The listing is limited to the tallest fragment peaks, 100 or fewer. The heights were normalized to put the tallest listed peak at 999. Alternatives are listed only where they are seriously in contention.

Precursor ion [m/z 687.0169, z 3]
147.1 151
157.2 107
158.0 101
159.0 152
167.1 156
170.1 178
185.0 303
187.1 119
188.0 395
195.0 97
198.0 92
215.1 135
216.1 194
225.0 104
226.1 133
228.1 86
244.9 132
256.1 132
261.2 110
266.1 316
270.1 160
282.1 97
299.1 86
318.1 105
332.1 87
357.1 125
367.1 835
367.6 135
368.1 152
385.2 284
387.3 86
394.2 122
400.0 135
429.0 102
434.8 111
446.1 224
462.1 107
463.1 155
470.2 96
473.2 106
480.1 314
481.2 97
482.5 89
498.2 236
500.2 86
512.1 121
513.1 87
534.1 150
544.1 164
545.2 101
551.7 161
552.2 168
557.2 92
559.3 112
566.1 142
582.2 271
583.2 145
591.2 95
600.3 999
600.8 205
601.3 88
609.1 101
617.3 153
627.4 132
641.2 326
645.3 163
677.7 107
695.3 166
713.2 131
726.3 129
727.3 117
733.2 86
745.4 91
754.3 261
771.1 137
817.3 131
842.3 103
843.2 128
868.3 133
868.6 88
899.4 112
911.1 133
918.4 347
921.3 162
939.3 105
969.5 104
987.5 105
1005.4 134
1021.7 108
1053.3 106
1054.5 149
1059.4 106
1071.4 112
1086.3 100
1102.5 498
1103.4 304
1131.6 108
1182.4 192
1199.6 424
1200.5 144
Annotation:
- y_1, 147.1
- y_2, 261.2
- y_3, 332.1
- y_5, 559.3
- y_7, 817.3
- y_8, 918.4
- y_9, 1005.4
- y_10, 1102.5
- y_10^2, 551.7
- y_11, 1199.6
- b_2, 216.1
- b_10, 1054.5
- b_7-H2O, 695.3
- a_2, 188.0
- b_6 or y_11^2, 600.3
- y_10 13C, 1103.4
- y_11 13C, 1200.5
Potential peptides:
1. [Carbamidomethyl]-SAPSVTLFPPSTEELNANK (70%)

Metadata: Proteins were cut into peptides with trypsin. The experiment used HCD for fragmentation. Fragments were measured at unit resolution, so match them within 0.5 m/z.